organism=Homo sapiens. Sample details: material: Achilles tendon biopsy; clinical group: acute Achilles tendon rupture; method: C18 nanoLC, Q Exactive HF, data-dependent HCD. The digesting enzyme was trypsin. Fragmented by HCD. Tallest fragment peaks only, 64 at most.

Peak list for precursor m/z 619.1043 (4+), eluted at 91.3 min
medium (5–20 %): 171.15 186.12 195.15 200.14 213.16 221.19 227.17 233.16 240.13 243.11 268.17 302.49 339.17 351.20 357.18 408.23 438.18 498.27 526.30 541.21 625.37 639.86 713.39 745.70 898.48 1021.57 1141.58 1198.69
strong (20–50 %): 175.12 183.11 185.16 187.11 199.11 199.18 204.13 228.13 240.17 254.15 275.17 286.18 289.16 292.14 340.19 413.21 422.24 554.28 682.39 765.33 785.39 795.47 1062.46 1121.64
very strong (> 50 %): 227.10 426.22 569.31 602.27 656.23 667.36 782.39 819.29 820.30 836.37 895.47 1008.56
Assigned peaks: y8 = 1008.56, y7 = 895.47, y6 = 782.39, y3 = 426.22, y5 = 667.36, y4 = 554.28, b4 = 422.24, y2 = 289.16, internal PGV = 254.15, y9 = 1121.64, y1 = 175.12, a2 = 240.17, b2 = 268.17, internal LEN = 357.18, internal PPGVF = 498.27, internal LEN-H2O = 339.17, internal PPGV = 351.20
Plausible peptides:
* [Carbamidomethyl]-IPPGVFSKLENLLLLDLQHNR - 70%
* another sequence or form - 30%